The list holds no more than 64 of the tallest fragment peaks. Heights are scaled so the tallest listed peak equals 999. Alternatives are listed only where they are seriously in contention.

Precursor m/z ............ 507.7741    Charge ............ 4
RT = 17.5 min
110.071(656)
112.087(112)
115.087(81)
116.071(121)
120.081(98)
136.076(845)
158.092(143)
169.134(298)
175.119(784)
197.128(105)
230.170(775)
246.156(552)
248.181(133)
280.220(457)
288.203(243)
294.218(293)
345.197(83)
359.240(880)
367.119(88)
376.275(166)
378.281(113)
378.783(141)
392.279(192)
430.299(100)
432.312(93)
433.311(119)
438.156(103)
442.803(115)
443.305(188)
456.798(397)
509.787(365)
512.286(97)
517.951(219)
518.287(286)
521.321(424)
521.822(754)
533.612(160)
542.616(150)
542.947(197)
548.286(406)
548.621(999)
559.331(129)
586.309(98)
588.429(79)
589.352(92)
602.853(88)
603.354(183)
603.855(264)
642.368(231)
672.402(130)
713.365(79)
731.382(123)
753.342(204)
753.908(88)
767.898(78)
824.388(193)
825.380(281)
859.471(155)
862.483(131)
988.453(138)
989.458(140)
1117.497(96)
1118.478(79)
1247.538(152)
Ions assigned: 175.119 = y1+; 246.156 = y2+; 359.240 = y3+; 753.342 = y6+; 824.388 = y7+; 294.218 = b1++; 392.279 = b3++; 456.798 = b4++; 521.321 = b5++; 602.853 = b6++; 158.092 = y1-NH3+; 110.071 = H immonium; 112.087 = R-NH3 immonium; 136.076 = Y immonium; 230.170 = cleaved tag
Assignment: (tmt)-K(tmt)PVEEYAN(-nh3)C(cam)HLAR
How sure: 75%
Observed mass: 2027.067 Da

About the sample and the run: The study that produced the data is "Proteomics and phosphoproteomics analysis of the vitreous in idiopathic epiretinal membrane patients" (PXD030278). Species: Homo sapiens. Sample details: material: vitreous humor. The proteins were cleaved with trypsin. Measured on Orbitrap Exploris 480 (HCD).